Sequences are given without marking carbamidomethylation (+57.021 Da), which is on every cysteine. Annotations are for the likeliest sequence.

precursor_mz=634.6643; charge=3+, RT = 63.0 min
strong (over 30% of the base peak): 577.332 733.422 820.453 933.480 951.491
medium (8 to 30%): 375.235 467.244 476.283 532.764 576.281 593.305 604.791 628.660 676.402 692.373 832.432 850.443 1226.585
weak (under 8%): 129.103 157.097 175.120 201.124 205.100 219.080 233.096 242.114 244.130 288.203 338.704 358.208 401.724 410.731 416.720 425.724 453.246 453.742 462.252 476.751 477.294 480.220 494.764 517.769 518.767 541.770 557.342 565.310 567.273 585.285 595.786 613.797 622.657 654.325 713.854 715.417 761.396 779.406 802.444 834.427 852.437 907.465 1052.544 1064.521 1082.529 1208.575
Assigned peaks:
ion	m/z
int GV-CO	129.103
int GV	157.097
y1	175.120
a2	201.124
int TM-CO	205.100
int MS	219.080
int TM	233.096
int SGV	244.130
y2	288.203
y6^2+	338.704
y3-NH3	358.208
y3	375.235
y8-H2O^2+	401.724
y8^2+	410.731
b8-H2O^2+	416.720
b8^2+	425.724
b9-H2O^2+	467.244
y4	476.283
b4	480.220
y10-H2O^2+	517.769
b10-H2O^2+	532.764
b10^2+	541.770
a5	565.310
b5-NH3	576.281
y5	577.332
b11^2+	585.285
b5	593.305
b12-H2O^2+	604.791
b12^2+	613.797
prec-H2O^3+	628.660
b13-H2O^2+	654.325
y6	676.402
b6	692.373
b14^2+	713.854
y7-H2O	715.417
y7	733.422
b7-H2O	761.396
b7	779.406
y8-H2O	802.444
y8	820.453
b8-H2O	832.432
b8	850.443
b9-H2O	933.480
b9	951.491
y10	1052.544
b10-H2O	1064.521
b10	1082.529
b12-H2O	1208.575
b12	1226.585
Sequence: DLNHLVSATMSGVTTSLR
Est. probability: 0.99
Molecular formula: C79H136N24O28S | Mass error: +1.8 ppm | Observed mass: 1900.971 Da

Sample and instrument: Sample source (organism): Homo sapiens. The fragments were produced by HCD.